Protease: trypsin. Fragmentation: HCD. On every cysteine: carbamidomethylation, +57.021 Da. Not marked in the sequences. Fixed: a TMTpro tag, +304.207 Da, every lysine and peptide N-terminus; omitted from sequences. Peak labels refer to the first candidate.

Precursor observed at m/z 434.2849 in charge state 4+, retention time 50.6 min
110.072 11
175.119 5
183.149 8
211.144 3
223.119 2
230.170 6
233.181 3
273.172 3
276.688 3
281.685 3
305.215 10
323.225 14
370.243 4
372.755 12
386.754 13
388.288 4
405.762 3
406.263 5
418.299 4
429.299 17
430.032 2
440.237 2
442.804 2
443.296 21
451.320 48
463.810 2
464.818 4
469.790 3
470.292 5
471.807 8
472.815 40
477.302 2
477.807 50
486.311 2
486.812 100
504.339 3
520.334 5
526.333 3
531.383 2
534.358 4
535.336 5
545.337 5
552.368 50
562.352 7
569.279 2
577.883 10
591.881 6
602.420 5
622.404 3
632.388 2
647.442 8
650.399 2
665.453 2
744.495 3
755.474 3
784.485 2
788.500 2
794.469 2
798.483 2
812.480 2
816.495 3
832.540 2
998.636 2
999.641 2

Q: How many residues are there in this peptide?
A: 10 residues long.

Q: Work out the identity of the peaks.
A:
ion	m/z
y1 +K	451.320
y2 +T	552.368
y2^2	276.688
y3 +L	665.453
b1 +T	406.263
b2^2 +R	281.685
b4^2 +PI	386.754
b5^2 +L	443.296
b6^2 +S	486.812
b7^2 +P	535.336
b8^2 +L	591.881
y2-18	534.358
y3-18	647.442
y4-18	744.495
y4-18^2	372.755
y8-18^2	577.883
b2-17	545.337
b2-17^2	273.172
b4-17	755.474
b6-18^2	477.807
b7-18^2	526.333
internal PI-28	183.149
internal PI	211.144
tag ion	305.215

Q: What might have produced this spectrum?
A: TRPILSPLTK
Assignment confidence: 99%
Alternative assignments: none in contention

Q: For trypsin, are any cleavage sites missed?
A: No site was missed.

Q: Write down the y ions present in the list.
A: y1, y2 and y3.

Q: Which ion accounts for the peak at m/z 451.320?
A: The peak at m/z 451.320 is y1: the last residue (K), charge 1+.